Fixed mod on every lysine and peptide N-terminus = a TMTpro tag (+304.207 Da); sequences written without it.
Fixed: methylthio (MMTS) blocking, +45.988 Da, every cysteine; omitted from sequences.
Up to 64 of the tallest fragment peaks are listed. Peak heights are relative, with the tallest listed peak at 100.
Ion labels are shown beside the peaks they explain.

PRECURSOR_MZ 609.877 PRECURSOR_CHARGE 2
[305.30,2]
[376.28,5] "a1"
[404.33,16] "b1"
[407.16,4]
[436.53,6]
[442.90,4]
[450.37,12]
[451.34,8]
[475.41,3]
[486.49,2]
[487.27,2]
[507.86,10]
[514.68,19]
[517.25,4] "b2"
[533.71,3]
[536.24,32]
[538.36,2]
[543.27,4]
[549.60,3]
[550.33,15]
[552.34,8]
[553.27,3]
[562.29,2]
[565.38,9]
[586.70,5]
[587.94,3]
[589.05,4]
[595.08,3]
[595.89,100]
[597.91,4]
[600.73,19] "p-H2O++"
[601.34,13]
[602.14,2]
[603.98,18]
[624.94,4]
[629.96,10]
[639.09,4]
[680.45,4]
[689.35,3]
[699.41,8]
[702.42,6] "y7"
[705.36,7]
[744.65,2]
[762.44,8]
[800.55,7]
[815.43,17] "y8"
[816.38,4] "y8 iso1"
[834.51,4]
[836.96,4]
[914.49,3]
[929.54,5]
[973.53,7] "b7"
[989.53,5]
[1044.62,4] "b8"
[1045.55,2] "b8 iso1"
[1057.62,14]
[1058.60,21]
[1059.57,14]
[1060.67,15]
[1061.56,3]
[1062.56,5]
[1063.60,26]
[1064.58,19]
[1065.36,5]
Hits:
1) VLLNSAAAR (fairly high)
Chemical formula: C47[13C]7H96N14[15N]2O15
Theoretical neutral mass: 1217.7417 Da
Matched intensity: 14%
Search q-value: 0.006
Protein: Potassium voltage-gated channel subfamily KQT member 5 (KCNQ5, Q9NR82)
Organism: Homo sapiens
Residues whose order the peaks leave open: L3-A7

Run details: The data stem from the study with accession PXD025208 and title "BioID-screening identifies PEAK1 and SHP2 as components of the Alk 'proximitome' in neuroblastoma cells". Sampled organism(s): Homo sapiens. Sample conditions: strain: neuroblastoma cell line expressing inducible ALK-BirA*; material: cells; extract: streptavidin pull-down of biotinylated proteins. Proteolytic enzyme: trypsin. Spectra were acquired by CID fragmentation; the instrument was Orbitrap Fusion Lumos. Fragment tolerance: 0.5 m/z.